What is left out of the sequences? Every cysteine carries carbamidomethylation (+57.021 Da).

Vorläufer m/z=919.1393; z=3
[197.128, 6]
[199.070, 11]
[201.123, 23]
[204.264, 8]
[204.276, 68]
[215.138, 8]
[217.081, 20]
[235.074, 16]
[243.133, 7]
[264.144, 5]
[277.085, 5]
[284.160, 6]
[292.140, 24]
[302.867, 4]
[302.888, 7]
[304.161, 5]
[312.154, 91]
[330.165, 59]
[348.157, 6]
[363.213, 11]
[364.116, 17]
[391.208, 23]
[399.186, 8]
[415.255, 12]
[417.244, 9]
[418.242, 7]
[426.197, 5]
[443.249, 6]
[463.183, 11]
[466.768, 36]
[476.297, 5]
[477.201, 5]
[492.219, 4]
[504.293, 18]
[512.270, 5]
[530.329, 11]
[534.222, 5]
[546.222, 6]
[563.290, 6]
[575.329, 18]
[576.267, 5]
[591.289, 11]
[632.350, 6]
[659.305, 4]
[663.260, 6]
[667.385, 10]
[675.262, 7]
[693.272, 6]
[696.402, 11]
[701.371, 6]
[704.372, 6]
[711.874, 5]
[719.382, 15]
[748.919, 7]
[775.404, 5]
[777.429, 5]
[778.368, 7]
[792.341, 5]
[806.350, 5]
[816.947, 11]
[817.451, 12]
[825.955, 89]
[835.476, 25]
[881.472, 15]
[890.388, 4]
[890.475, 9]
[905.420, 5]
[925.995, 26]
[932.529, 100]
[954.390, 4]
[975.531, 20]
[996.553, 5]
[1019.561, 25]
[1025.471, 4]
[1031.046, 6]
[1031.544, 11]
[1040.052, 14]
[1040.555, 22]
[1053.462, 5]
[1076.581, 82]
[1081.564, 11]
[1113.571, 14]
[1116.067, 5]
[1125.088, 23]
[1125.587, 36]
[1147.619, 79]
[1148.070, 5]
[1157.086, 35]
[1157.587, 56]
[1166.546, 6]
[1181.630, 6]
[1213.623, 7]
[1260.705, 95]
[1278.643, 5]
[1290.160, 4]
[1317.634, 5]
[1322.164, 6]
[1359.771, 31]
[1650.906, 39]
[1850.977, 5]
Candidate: ISEISM(ox)EVAEPGHVLAGSPPAHLIER, confident
PTMs: oxidation on M6 | Formula: C120H195N33O39S | Monoisotopic mass: 2754.4011 Da | Bond coverage: 22 of 25 | Protein: Laminin subunit alpha-2 (Lama2, Q60675) | Protein's organism: Mus musculus
Interpreted peaks: 304.161 = y2 +ER, 417.244 = y3 +I, 530.329 = y4 +L, 667.385 = y5 +H, 835.476 = y7 +PA, 418.242 = y7^2, 932.529 = y8 +P, 466.768 = y8^2, 1019.561 = y9 +S, 1076.581 = y10 +G, 1147.619 = y11 +A, 1260.705 = y12 +L, 1359.771 = y13 +V, 748.919 = y14^2 +H, 777.429 = y15^2 +G, 1650.906 = y16 +P, 825.955 = y16^2, 890.475 = y17^2 +E, 1850.977 = y18 +A, 925.995 = y18^2, 975.531 = y19^2 +V, 1040.052 = y20^2 +E, 1113.571 = y21^2 +M(ox), 1157.086 = y22^2 +S, 1213.623 = y23^2 +I, 201.123 = b2 +IS, 330.165 = b3 +E, 443.249 = b4 +I, 806.350 = b7 +SM(ox)E, 905.420 = b8 +V, 816.947 = y16-18^2, 881.472 = y17-18^2, 1031.046 = y20-18^2, 1031.544 = y20-17^2, 1081.564 = y21-64^2, 1125.088 = y22-64^2, 1148.070 = y22-18^2, 1181.630 = y23-64^2, 312.154 = b3-18, 512.270 = b5-18, 659.305 = b6-18, 415.255 = a4, 778.368 = a7, 199.070 = internal SE-18, 215.138 = internal EI-28, 217.081 = internal SE, 235.074 = internal SM(ox), 243.133 = internal EI, 277.085 = internal M(ox)E, 292.140 = internal PGH, 348.157 = internal ISM(ox), 364.116 = internal SM(ox)E, 391.208 = internal PGHV, 463.183 = internal SM(ox)EV, 477.201 = internal EISM(ox), 504.293 = internal PGHVL, 575.329 = internal PGHVLA, 817.451 = y16-18^2 iso1, 1040.555 = y20^2 iso1, 1125.587 = y22-64^2 iso1, 1157.587 = y22^2 iso1

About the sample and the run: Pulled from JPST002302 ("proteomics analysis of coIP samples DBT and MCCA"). The biological source of the sample is Mus musculus. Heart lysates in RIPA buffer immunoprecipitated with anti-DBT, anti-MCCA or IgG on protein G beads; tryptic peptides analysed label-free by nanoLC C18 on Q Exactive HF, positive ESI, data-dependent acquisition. Protease: trypsin. Method used for fragmentation: HCD.